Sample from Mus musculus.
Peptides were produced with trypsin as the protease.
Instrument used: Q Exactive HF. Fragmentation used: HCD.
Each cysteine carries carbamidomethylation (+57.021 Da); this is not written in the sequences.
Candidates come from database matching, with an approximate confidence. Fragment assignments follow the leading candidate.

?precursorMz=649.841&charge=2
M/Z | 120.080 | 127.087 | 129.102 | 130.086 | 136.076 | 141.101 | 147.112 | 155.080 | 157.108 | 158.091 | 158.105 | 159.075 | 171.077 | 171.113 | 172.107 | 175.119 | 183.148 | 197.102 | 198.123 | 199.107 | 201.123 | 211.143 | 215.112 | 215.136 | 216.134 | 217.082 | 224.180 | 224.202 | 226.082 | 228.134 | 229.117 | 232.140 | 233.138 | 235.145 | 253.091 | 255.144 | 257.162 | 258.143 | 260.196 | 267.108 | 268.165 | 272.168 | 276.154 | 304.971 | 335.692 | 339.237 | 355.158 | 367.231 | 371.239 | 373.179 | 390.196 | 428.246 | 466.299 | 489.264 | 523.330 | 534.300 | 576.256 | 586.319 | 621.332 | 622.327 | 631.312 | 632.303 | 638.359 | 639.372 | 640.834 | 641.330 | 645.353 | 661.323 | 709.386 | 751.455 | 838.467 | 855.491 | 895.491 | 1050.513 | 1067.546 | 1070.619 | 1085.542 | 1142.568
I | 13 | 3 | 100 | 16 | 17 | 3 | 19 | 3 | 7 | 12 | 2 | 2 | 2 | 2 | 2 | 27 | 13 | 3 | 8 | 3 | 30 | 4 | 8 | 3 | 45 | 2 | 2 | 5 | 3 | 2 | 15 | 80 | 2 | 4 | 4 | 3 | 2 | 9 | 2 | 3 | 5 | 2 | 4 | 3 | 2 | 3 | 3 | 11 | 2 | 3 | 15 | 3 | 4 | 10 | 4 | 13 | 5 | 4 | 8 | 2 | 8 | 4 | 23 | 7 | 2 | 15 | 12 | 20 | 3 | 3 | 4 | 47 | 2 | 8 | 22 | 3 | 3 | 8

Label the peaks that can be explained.
175.119 = y1 +R, 232.140 = y2 +G, 661.323 = y7, 1085.542 = y11, 1142.568 = y12 +G, 523.330 = b5, 638.359 = b6 +D, 751.455 = b7 +I, 895.491 = b9 +GS, 1067.546 = b11 +GD, 157.108 = y1-H2O, 158.091 = y1-NH3, 215.112 = y2-NH3, 197.102 = b2-NH3, 621.332 = b6-NH3, 1050.513 = b11-NH3, 640.834 = precursor-H2O 2+, 641.330 = precursor-NH3 2+, 258.143 = internal IGS, 268.165 = internal GPL, 367.231 = internal GPLV

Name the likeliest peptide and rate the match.
RGPLVDIGSGDGR, probability 99%
Likely co-fragmented peptide: DLSKPIGVVNEK/2 at m/z 649.87, with 147.112 = y1, 229.117 = b2, 276.154 = y2, 390.196 = y3, 489.264 = y4, 645.353 = y6, 855.491 = y8, 1070.619 = y10